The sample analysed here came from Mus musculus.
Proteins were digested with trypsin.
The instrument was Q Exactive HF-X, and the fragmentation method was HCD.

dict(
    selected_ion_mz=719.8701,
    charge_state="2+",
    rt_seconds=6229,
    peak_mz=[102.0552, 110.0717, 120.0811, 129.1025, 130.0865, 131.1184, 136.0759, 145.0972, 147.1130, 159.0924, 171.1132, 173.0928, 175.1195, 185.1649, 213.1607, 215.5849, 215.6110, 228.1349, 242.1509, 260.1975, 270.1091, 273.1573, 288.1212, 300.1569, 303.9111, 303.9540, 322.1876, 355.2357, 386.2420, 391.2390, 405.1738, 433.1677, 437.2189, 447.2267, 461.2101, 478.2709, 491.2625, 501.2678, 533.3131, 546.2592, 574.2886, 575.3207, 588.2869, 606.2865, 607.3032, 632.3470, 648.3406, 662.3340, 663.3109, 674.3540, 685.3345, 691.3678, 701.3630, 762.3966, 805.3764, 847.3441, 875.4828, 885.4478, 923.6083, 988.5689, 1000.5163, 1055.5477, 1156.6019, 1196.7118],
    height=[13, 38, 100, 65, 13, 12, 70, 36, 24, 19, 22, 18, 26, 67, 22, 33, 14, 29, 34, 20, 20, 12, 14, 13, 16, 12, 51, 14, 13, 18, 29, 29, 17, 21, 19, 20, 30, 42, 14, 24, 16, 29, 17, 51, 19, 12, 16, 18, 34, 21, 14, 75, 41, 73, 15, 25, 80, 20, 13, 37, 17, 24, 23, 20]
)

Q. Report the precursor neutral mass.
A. 1437.726 Da, obtained as 2 × (m/z − 1.00728).

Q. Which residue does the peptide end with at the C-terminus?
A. K (lysine).

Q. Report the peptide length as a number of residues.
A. The peptide is 13 residues long.

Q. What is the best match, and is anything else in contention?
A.
- EGTYLLAGGWMLK - fairly high

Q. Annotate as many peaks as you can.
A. 147.1130 (y1), 260.1975 (y2), 391.2390 (y3), 691.3678 (y6), 762.3966 (y7), 875.4828 (y8), 988.5689 (y9), 288.1212 (b3), 129.1025 (y1-H2O), 130.0865 (y1-NH3), 270.1091 (b3-H2O), 546.2592 (b5-H2O), 102.0552 (a1), 242.1509 (int. LAG), 355.2357 (int. LLAG), 136.0759 (Y immonium), 159.0924 (W immonium)

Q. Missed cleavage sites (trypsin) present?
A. No missed cleavages.